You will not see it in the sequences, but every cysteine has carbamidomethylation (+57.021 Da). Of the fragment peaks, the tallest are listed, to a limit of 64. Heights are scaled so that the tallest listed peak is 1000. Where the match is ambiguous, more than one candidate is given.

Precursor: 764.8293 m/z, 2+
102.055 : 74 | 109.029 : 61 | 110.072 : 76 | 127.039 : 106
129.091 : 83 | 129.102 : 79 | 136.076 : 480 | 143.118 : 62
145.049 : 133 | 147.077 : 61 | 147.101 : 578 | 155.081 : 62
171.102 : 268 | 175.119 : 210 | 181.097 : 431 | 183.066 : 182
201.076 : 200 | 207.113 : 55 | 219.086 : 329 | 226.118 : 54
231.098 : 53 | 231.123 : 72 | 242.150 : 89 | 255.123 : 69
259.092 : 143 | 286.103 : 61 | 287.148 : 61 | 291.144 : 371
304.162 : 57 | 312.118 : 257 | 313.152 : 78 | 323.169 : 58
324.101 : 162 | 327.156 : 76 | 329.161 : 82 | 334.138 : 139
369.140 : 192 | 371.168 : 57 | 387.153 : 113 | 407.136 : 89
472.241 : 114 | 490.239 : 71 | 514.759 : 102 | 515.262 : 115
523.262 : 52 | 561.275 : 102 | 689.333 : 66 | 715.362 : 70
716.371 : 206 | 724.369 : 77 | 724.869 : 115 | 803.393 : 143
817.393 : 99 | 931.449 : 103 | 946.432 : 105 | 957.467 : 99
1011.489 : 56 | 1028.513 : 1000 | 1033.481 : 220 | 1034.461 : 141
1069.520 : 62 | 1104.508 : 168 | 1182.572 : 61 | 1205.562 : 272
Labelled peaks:
102.06: imm(E)
136.08: imm(Y)
175.12: y1
304.16: y2
324.10: b2
407.14: b3-H2O
490.24: y3
561.28: y4
689.33: y5
817.39: y6
946.43: y7
1033.48: y8
1104.51: y9
1205.56: y10
Ranked matches: {"YCTASEQQAWER": "confident"}
Molecular formula: C64H93N19O23S
Calculated mass: 1527.6412 Da
Precursor error: +1.8 ppm
Intensity explained: 23%
Backbone bonds with an ion: 10 of 11
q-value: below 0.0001
Neutral mass: 1527.644 Da
Order taken from the database: Y1-C2

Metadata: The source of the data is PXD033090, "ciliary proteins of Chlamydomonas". Organism(s): Chlamydomonas reinhardtii. The sample: strain: 21gr (CC-1690, mt+); genotype: wild type; material: cilia. The protease used was trypsin. MS/MS on Q Exactive HF, fragmentation by HCD.